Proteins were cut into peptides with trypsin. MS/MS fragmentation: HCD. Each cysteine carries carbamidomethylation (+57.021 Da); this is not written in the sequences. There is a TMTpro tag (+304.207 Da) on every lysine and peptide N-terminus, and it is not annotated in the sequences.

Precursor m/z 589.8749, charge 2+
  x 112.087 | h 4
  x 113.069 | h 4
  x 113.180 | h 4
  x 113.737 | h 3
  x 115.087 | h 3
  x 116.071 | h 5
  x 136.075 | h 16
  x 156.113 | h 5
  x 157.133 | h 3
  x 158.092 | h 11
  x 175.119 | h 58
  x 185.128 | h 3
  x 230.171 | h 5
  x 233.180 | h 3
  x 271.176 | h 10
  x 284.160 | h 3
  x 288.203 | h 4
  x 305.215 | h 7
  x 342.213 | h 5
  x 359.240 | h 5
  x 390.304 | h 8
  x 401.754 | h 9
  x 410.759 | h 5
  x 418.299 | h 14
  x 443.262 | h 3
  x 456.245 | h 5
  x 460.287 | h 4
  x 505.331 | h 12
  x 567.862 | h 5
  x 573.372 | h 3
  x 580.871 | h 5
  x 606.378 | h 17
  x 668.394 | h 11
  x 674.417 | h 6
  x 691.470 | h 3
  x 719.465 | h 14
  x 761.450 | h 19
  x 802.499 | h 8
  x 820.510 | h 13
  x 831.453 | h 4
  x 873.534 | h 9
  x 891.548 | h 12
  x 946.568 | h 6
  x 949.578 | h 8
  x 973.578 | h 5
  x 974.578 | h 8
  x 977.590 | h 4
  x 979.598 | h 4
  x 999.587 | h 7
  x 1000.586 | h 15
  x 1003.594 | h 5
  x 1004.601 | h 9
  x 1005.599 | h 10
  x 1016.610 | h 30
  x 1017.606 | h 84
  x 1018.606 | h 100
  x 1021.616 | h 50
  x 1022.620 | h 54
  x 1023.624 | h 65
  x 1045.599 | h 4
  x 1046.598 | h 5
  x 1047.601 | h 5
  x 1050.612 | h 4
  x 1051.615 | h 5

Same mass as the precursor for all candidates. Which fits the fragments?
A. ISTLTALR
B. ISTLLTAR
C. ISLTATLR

A
Looking at matched b and y ions, we get 13 for A, 9 for B and 9 for C.

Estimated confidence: near certain, 99%
Ion assignments: 112.087 [immonium R-17] | 158.092 [y1-17] | 175.119 [y1] | 271.176 [y2-17] | 288.203 [y2] | 305.215 [whole tag] | 342.213 [y3-17] | 359.240 [y3] | 390.304 [a1] | 418.299 [b1] | 443.262 [y4-17] | 460.287 [y4] | 505.331 [b2] | 573.372 [y5] | 580.871 [precursor-18^2+] | 606.378 [b3] | 674.417 [y6] | 691.470 [a4] | 719.465 [b4] | 761.450 [y7] | 802.499 [b5-18] | 820.510 [b5] | 873.534 [b6-18] | 891.548 [b6]